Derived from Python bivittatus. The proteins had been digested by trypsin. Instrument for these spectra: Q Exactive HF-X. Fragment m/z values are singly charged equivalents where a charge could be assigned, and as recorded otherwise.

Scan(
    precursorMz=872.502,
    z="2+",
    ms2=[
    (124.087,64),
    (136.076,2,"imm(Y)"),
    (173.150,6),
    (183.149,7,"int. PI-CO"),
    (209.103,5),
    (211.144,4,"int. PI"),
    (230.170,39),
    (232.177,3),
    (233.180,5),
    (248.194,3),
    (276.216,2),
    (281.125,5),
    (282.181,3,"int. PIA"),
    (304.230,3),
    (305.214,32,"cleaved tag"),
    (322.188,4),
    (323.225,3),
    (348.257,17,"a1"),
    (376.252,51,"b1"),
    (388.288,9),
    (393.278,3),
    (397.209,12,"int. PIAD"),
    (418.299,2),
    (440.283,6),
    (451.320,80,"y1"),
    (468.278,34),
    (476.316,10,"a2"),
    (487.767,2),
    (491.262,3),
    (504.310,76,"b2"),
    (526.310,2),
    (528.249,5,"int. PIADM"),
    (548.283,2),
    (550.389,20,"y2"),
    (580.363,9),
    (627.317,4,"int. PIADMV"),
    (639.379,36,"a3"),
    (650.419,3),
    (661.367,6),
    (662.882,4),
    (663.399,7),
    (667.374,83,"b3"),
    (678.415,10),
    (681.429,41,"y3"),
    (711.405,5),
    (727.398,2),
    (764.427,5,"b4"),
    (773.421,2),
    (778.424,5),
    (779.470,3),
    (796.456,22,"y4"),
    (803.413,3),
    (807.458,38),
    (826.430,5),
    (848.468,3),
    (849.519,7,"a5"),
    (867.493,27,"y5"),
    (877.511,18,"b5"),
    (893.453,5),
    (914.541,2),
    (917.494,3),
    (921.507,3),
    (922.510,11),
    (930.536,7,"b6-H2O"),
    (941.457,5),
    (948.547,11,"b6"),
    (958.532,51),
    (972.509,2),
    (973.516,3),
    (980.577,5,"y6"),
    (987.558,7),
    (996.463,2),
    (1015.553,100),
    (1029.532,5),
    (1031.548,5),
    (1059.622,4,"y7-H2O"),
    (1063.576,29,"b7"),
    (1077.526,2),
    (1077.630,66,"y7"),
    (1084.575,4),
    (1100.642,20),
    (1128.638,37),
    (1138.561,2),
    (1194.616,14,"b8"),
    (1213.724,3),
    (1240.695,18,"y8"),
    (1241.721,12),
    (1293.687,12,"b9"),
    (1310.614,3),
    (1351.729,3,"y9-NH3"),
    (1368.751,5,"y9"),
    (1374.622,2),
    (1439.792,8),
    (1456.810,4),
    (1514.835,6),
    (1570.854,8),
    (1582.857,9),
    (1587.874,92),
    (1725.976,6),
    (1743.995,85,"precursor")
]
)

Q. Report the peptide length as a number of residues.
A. The peptide has 10 residues.

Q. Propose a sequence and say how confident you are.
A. [+304.2071]-AQYPIADMVK[+304.2071], 99%

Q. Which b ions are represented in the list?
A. b1, b2, b3, b4, b5, b6, b7, b8 and b9.

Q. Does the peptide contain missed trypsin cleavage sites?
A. None were missed.